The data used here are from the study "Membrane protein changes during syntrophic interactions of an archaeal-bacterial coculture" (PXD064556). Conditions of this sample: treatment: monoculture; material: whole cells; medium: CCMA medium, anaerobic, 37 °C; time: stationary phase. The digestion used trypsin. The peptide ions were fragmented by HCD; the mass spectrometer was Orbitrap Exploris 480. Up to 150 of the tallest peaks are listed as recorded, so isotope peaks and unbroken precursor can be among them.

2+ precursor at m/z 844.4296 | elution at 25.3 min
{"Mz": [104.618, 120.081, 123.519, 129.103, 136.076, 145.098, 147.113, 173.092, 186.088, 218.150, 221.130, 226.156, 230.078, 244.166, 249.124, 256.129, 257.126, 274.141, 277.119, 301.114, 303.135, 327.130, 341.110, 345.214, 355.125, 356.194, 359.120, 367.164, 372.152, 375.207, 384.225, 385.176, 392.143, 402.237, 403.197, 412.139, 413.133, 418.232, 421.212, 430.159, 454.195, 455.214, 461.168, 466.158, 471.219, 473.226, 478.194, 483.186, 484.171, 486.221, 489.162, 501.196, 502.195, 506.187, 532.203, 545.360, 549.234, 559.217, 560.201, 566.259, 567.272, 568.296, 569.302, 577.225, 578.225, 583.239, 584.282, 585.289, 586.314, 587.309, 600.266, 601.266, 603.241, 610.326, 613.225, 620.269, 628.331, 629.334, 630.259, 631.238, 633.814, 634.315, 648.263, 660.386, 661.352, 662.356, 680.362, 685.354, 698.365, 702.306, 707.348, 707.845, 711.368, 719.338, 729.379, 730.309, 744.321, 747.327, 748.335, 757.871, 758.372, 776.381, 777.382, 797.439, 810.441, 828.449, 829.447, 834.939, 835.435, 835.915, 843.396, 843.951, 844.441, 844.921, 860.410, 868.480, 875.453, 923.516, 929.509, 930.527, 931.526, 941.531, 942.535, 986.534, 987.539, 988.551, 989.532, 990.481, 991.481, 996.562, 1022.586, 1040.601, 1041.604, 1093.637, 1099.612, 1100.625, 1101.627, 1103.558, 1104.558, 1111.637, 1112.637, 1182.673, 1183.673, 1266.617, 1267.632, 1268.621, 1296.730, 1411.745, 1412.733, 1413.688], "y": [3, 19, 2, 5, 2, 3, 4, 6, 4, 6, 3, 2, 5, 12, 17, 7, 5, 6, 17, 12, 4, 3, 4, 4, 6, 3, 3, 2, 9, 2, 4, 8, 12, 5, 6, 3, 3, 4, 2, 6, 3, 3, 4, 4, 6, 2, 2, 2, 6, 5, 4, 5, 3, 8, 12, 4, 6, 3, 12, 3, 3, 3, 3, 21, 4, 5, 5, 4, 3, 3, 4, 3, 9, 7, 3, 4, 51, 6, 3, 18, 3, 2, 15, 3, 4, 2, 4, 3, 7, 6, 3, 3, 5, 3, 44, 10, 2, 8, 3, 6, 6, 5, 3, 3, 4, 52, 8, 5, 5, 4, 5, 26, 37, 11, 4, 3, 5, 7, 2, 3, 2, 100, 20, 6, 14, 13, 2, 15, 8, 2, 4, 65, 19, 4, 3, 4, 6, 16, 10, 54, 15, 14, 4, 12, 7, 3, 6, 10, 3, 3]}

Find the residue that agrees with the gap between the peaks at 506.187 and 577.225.
The spacing comes out at 71.038. That corresponds to alanine (A), residue mass 71.037.

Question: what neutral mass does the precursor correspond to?
Using (m/z − 1.00728) × 2, the mass is 1686.845 Da.

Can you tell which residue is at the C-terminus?
The residue is lysine (K).

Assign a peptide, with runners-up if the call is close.
* FEDNAAVIVTPEGTPK	99%

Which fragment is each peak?
immonium F: 120.081
y1-H2O: 129.103
y1: 147.113
int. NA: 186.088
y2-H2O: 226.156
int. DN: 230.078
y2: 244.166
a2: 249.124
int. GTP: 256.129
int. NAA: 257.126
b2: 277.119
int. DNA: 301.114
int. EDN-H2O: 341.110
y3: 345.214
int. NAAV: 356.194
int. EDN: 359.120
int. DNAA: 372.152
y4-H2O: 384.225
b3: 392.143
y4: 402.237
int. EDNA: 430.159
a4: 478.194
b4-NH3: 489.162
b4: 506.187
a5: 549.234
b5-H2O: 559.217
b5-NH3: 560.201
b5: 577.225
b5 isotope: 578.225
y6-H2O: 610.326
a6: 620.269
y6: 628.331
y6 isotope: 629.334
b6-NH3: 631.238
b6: 648.263
y7-H2O: 711.368
a7: 719.338
y7: 729.379
b7-NH3: 730.309
b7: 747.327
b7 isotope: 748.335
y8-H2O: 810.441
y8: 828.449
y8 isotope: 829.447
p-NH3²⁺: 835.915
b8: 860.410
y9-H2O: 923.516
y9: 941.531
y9 isotope: 942.535
y10-H2O: 1022.586
y10: 1040.601
y10 isotope: 1041.604
y11: 1111.637
y11 isotope: 1112.637
y12: 1182.673
y12 isotope: 1183.673
y14: 1411.745
Another precursor seems to contribute: TATFYIDVDKDAEAK (2+), giving b2 173.092, y2 218.150, b3 274.141, y4 418.232, b4 421.212, y6 661.352, y7 776.381, y8 875.453, y9 990.481, y10 1103.558, y11 1266.617, y12 1413.688